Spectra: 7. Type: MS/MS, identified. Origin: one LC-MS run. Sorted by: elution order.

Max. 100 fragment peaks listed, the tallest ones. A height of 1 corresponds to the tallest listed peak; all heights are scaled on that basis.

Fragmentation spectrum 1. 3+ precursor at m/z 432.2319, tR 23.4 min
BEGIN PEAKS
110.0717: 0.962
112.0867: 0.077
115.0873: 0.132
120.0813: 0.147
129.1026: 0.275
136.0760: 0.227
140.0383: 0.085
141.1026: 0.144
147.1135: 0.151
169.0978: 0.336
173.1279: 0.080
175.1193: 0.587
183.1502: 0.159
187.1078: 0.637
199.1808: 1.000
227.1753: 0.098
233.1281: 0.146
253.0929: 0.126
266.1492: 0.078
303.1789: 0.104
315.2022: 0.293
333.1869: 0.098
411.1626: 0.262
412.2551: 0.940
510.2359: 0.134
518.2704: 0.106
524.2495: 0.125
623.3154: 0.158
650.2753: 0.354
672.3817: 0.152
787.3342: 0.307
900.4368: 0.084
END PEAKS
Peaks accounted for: 147.1135 y1, 315.2022 y3, 412.2551 y4, 672.3817 y6, 510.2359 b5, 623.3154 b6, 129.1026 y1-18, 173.1279 a2, 266.1492 int PPA, 411.1626 int TGHD, 110.0717 H immonium, 136.0760 Y immonium
Best match: VTGHDIPYPPAK
Est. probability: 90%
Theoretical neutral mass: 1293.6717 Da

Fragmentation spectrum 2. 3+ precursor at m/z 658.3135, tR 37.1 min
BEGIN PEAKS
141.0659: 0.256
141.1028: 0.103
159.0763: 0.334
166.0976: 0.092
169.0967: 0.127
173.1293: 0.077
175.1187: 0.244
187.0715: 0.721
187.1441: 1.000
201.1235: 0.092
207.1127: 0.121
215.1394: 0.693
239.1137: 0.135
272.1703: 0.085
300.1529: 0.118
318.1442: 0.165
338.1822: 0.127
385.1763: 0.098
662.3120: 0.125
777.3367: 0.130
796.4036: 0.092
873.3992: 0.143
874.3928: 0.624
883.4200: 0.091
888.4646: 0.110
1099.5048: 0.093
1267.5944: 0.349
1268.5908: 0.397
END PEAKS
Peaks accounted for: 175.1187 y1, 338.1822 y2, 796.4036 y7, 883.4200 y8, 1099.5048 y10, 1267.5944 y12, 187.0715 b2, 300.1529 b3, 159.0763 a2, 1268.5908 y12 isotope
Best match: GELSFTAPASESGSGKEYR
Est. probability: 90%
Theoretical neutral mass: 1971.9174 Da

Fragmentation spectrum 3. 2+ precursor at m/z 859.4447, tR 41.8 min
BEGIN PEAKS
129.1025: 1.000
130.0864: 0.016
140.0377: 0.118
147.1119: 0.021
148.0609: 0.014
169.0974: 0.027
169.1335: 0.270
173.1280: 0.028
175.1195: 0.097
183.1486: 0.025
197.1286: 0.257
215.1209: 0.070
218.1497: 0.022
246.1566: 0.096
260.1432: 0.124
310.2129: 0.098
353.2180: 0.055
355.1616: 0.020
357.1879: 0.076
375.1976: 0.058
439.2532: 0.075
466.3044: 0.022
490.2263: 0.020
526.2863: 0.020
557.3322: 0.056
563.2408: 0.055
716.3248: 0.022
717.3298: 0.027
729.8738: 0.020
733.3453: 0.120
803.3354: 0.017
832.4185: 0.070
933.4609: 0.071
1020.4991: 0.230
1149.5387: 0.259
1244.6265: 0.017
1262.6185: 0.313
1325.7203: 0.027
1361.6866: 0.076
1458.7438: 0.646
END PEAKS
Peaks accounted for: 563.2408 y5, 733.3453 y7, 832.4185 y8, 933.4609 y9, 1020.4991 y10, 1149.5387 y11, 1262.6185 y12, 1361.6866 y13, 1458.7438 y14, 729.8738 y14^2, 260.1432 b2, 716.3248 y7-17, 169.1335 int PV-28, 197.1286 int PV, 310.2129 int PVI, 439.2532 int PVIE, 526.2863 int PVIES
Best match: MKPVIESTVGIRGTDD
Est. probability: 99%
Theoretical neutral mass: 1716.8716 Da

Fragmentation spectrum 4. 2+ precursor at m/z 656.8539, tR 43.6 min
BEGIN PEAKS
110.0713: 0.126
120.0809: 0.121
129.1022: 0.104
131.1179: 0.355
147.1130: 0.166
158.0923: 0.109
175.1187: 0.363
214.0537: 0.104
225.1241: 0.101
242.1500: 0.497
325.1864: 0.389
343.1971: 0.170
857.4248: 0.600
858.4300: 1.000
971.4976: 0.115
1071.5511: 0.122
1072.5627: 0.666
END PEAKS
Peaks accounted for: 175.1187 y1, 857.4248 y7, 1071.5511 y9, 242.1500 b2, 343.1971 b3, 158.0923 y1-17, 225.1241 b2-17, 325.1864 b3-18, 110.0713 H immonium, 120.0809 F immonium
Best match: LQTLPVSFHDR
Est. probability: 90%
Theoretical neutral mass: 1311.6935 Da

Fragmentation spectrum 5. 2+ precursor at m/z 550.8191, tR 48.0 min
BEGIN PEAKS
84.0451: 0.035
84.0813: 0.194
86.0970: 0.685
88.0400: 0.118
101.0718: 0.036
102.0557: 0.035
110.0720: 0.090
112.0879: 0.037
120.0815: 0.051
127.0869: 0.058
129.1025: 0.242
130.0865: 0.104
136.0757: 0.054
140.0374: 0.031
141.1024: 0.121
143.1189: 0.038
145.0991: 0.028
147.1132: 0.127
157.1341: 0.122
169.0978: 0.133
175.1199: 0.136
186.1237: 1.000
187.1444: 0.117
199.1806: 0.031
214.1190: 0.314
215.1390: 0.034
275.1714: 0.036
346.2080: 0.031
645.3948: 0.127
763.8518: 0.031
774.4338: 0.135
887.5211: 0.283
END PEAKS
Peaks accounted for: 147.1132 y1, 645.3948 y6, 774.4338 y7, 887.5211 y8, 214.1190 b2, 129.1025 y1-18, 130.0865 y1-17, 186.1237 a2, 84.0451 E-18 immonium, 84.0813 K-17 immonium, 86.0970 L/I immonium, 101.0718 Q immonium, 102.0557 E immonium
Best match: NVIEGQLSLK
Est. probability: 90%
Theoretical neutral mass: 1099.6237 Da

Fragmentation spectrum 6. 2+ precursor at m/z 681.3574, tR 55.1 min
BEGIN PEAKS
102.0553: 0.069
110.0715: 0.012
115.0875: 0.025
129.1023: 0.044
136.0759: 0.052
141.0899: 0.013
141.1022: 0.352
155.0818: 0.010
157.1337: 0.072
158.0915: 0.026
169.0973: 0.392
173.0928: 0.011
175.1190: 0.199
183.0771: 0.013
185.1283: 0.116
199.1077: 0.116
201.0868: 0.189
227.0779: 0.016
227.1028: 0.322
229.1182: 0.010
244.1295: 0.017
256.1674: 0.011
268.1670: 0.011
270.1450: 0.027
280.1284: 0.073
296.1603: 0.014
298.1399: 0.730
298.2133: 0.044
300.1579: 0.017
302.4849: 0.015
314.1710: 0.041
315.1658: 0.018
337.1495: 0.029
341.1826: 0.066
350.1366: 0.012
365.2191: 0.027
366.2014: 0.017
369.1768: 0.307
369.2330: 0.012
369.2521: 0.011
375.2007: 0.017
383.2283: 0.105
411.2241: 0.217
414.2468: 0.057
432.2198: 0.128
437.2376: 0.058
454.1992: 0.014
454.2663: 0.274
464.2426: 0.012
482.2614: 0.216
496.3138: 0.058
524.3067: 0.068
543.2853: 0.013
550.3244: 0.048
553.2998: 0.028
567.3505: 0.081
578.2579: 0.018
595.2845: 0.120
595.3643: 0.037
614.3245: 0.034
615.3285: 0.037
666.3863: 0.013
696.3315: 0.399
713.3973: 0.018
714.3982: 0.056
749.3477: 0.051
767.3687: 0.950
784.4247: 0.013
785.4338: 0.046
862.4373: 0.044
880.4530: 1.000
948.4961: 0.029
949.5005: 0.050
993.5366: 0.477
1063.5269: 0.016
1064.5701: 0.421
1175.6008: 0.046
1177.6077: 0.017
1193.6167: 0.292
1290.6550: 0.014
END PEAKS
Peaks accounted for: 175.1190 y1, 375.2007 y3, 432.2198 y4, 595.2845 y5, 696.3315 y6, 767.3687 y7, 880.4530 y8, 993.5366 y9, 1064.5701 y10, 1193.6167 y11, 169.0973 b2, 298.1399 b3, 369.1768 b4, 482.2614 b5, 666.3863 b7, 158.0915 y1-17, 578.2579 y5-17, 862.4373 y8-18, 1175.6008 y11-18, 280.1284 b3-18, 141.1022 a2, 270.1450 a3, 341.1826 a4, 454.2663 a5, 155.0818 int AT-18, 157.1337 int AL-28, 173.0928 int AT, 183.0771 int EA-18, 185.1283 int AL, 199.1077 int PE-28, 201.0868 int EA, 227.1028 int PE, 296.1603 int EAL-18, 298.2133 int ALL, 314.1710 int EAL, 369.2521 int ALLA, 411.2241 int PEAL, 524.3067 int PEALL, 102.0553 E immonium, 136.0759 Y immonium
Best match: APEALLATYGAER
Est. probability: 99%
Theoretical neutral mass: 1360.6987 Da

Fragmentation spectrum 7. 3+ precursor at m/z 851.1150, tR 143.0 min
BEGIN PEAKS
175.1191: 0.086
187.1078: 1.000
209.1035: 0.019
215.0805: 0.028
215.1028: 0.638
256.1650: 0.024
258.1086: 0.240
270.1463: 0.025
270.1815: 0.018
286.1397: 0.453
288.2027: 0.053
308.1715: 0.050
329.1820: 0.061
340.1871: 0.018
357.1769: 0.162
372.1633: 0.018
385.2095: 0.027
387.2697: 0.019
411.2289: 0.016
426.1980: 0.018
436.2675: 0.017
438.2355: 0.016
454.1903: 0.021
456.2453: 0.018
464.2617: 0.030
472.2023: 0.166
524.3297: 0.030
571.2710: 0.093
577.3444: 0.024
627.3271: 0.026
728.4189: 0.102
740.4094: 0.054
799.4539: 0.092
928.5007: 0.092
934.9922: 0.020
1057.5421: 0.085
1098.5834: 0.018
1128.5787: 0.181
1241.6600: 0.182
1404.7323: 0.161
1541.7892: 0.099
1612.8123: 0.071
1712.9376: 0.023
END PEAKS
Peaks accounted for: 175.1191 y1, 288.2027 y2, 387.2697 y3, 524.3297 y4, 728.4189 y6, 799.4539 y7, 928.5007 y8, 1057.5421 y9, 1128.5787 y10, 1241.6600 y11, 1404.7323 y12, 1541.7892 y13, 1612.8123 y14, 215.1028 b2, 286.1397 b3, 357.1769 b4, 472.2023 b5, 571.2710 b6, 456.2453 y8-17^2, 454.1903 b5-18, 187.1078 a2, 329.1820 a4, 209.1035 int AH, 256.1650 int GVV, 258.1086 int AAD, 270.1815 int VLG, 308.1715 int VAH, 372.1633 int AHY, 385.2095 int DVLG
Best match: DVAADVLGVVAHYLAEEAGFHVLR
Est. probability: 99%
Theoretical neutral mass: 2550.3231 Da

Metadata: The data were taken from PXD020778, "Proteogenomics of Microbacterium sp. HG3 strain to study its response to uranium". The sample was prepared from Microbacterium sp. Experimental condition: strain: HG3. Protein cleavage by trypsin. Tandem mass spectra were obtained on Q Exactive HF.